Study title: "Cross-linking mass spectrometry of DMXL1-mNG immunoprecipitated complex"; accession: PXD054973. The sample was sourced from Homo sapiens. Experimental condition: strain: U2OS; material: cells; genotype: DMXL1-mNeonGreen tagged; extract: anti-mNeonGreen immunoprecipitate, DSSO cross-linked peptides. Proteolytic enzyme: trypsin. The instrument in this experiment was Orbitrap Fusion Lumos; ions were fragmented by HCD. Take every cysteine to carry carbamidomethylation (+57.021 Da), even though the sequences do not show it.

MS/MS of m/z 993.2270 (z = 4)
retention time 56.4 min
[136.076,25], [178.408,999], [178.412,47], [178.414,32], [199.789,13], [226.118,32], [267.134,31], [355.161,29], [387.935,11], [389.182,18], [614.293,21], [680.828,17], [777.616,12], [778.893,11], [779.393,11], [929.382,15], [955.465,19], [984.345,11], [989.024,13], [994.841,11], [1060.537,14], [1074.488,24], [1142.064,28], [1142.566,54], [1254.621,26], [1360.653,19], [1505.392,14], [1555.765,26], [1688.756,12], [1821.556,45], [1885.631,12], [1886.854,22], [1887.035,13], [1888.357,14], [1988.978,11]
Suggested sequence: IGRFGYGYGPYQPVPEQPLYPQPYQPQYQQYTF (low)
Ion assignments: 136.076: imm Y, 267.134: y2, 955.465: b17 2+, 1060.537: b19 2+, 1074.488: y8, 1142.064: b20 2+, 1142.566: b20 2+ 13C, 1254.621: b22 2+, 1555.765: b14, 1988.978: b18-H2O